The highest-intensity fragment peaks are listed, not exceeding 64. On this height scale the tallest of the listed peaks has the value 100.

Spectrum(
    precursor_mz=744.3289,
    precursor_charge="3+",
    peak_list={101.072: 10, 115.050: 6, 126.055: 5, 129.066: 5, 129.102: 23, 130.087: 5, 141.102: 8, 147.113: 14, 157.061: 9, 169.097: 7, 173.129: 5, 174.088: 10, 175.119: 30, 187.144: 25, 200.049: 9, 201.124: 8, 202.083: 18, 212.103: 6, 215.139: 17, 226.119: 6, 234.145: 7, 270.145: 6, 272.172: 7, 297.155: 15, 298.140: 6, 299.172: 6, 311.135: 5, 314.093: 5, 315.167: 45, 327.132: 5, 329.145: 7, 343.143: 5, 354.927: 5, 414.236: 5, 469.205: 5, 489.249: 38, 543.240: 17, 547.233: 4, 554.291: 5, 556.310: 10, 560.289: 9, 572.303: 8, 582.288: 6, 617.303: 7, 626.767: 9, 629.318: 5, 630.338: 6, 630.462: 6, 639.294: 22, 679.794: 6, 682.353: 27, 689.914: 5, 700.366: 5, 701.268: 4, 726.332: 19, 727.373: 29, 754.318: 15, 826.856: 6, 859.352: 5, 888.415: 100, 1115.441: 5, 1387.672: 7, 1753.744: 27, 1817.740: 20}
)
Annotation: y1 +K 147.113, y2 +S 234.145, y7 639.294, y8 +N[Deamidated] 754.318, y13²⁺ 679.794, y18 1817.740, b2 +NS 202.083, b3 +L 315.167, b4 +V 414.236, b6 +TG 572.303, b7 +G 629.318, y1-H2O 129.102, y1-NH3 130.087, y18-CH4SO 1753.744, b3-H2O 297.155, b3-NH3 298.140, b6-H2O 554.291, a2 174.088
Proposed sequence: NSLVTGGEDDRM[Oxidation]SVN[Deamidated]SGSSSSK
Est. probability: 90%
PTMs: oxidation on M12 and deamidation on N15; Formula: C85H143N27O41S; Monoisotopic mass: 2229.9655 Da; Mass error: -0.3 ppm; Explained intensity: 32%; Bonds covered: 10 of 21; Residues the ladder does not order: N1-S2, T5-G6, E8-D9, D10-V14, S16-S20

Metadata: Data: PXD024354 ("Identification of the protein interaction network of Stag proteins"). Origin (species): Homo sapiens. Sample details: strain: HCT116 RAD21-mAID-mClover OsTIR1; material: chromatin-bound protein immunoprecipitate. Protein cleavage by trypsin. Acquisition was done on Q Exactive. The peak lists were processed by MaxQuant, which moves fragments of known charge to their 1+ m/z.